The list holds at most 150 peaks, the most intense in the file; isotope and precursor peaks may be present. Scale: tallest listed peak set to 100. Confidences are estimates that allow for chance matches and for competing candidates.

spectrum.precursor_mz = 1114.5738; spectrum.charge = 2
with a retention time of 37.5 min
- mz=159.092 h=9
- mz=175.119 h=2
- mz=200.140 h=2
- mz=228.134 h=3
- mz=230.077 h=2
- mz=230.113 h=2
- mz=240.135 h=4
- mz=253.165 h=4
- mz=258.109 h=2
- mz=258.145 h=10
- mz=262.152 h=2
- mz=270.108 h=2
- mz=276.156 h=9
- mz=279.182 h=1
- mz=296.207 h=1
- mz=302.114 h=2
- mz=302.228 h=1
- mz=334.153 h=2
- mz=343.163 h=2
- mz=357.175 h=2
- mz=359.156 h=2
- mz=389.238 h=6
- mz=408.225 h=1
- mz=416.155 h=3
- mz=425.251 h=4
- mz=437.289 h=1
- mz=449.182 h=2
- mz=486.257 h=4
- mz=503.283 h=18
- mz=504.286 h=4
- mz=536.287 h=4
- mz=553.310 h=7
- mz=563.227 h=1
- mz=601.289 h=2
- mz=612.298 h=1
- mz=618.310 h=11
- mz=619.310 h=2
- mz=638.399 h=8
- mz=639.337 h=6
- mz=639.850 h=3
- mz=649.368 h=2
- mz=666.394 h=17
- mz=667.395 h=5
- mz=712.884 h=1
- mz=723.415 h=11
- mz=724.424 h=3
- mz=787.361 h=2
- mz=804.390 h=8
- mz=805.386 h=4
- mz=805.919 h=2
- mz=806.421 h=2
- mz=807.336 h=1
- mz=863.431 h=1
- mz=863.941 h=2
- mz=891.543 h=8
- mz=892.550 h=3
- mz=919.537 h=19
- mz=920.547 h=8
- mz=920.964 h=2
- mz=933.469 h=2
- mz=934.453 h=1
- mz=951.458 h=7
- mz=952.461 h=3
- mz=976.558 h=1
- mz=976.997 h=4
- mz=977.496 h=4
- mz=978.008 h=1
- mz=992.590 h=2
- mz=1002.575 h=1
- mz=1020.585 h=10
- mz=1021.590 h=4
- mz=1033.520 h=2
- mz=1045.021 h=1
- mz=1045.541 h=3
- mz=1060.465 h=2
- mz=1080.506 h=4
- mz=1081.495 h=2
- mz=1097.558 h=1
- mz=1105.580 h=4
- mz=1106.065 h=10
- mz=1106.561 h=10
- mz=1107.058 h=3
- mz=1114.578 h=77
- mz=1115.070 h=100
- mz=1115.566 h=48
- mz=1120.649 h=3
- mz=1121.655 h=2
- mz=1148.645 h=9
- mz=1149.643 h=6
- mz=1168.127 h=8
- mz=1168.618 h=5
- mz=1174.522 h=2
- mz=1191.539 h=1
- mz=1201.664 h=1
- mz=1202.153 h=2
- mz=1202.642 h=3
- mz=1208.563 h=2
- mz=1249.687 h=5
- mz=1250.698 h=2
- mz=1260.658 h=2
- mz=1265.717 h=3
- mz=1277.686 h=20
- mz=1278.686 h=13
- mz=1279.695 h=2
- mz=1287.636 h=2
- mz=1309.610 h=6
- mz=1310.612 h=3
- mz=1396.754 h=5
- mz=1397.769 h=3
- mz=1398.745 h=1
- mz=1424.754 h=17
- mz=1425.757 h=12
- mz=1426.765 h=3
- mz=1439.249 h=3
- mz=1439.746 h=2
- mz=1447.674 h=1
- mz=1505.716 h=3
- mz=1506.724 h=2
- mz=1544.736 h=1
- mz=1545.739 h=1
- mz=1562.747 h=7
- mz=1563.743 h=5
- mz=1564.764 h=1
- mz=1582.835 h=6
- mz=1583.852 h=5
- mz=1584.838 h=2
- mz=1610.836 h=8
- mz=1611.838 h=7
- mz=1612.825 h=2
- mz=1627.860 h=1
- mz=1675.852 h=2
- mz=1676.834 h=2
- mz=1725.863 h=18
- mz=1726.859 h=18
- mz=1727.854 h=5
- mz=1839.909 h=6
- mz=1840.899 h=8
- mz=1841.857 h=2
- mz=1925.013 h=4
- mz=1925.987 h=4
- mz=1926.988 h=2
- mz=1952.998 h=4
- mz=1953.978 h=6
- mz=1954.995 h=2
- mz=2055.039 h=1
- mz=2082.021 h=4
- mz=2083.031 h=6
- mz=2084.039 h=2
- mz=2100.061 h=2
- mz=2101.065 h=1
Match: [Delta:H(2)C(2)]-LREQIGPVTQEFWDNLEK (probable)
Modified residues: an acetaldehyde adduct on the N-terminus | Explained intensity: 87% | Bond coverage: 16 of 17 | Measured neutral mass: 2227.133 Da
Identified fragments:
y2: 276.156
y3: 389.238
y4: 503.283
y5: 618.310
y6: 804.390
y7: 951.458
y8: 1080.506
y9: 1208.563
y10: 1309.610
y12: 1505.716
y13: 1562.747
y17(2+): 1045.021
b2: 296.207
b3: 425.251
b4: 553.310
b5: 666.394
b6: 723.415
b8: 919.537
b9: 1020.585
b10: 1148.645
b11: 1277.686
b12: 1424.754
b12(2+): 712.884
b13: 1610.836
b13(2+): 805.919
b14: 1725.863
b14(2+): 863.431
b15: 1839.909
b16: 1952.998
b16(2+): 976.997
b17: 2082.021
y2-18: 258.145
y4-17: 486.257
y5-17: 601.289
y6-17: 787.361
y9-17: 1191.539
y13-18: 1544.736
b2-17: 279.182
b3-17: 408.225
b4-17: 536.287
b5-17: 649.368
b9-18: 1002.575
b11-17: 1260.658
a5: 638.399
a8: 891.543
a9: 992.590
a10: 1120.649
a11: 1249.687
a12: 1396.754
a13: 1582.835
precursor-17(2+): 1106.065
precursor(2+): 1114.578
int. NL-28: 200.140
int. NL: 228.134
int. DN: 230.077
int. TQ: 230.113
int. EQ: 258.109
int. WD: 302.114
int. FW: 334.153
int. DNL: 343.163
int. NLE: 357.175
int. TQE: 359.156
int. WDN: 416.155
int. FWD: 449.182
int. FWDN: 563.227
Imm-W: 159.092
y4 M+1: 504.286
y5 M+1: 619.310
b5 M+1: 667.395
b6 M+1: 724.424
y6 M+1: 805.386
b13(2+) M+1: 806.421
b14(2+) M+1: 863.941
a8 M+1: 892.550
b8 M+1: 920.547
y7 M+1: 952.461
b16(2+) M+1: 977.496
b9 M+1: 1021.590
precursor-17(2+) M+1: 1106.561
precursor-17(2+) M+2: 1107.058
precursor(2+) M+1: 1115.070
precursor(2+) M+2: 1115.566
a10 M+1: 1121.655
b10 M+1: 1149.643
a11 M+1: 1250.698
b11 M+1: 1278.686
b11 M+2: 1279.695
y10 M+1: 1310.612
a12 M+1: 1397.769
b12 M+1: 1425.757
b12 M+2: 1426.765
y12 M+1: 1506.724
y13-18 M+1: 1545.739
y13 M+1: 1563.743
a13 M+1: 1583.852
b13 M+1: 1611.838
b14 M+1: 1726.859
b14 M+2: 1727.854
b15 M+1: 1840.899
b17 M+1: 2083.031
b17 M+2: 2084.039

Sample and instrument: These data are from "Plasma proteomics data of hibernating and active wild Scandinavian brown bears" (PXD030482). The biological material was derived from Ursus arctos arctos. Experimental condition: material: blood plasma (EDTA); extract: 50K MWCO filter permeate. Digested with trypsin. MS instrument: Q Exactive HF | fragmentation: HCD.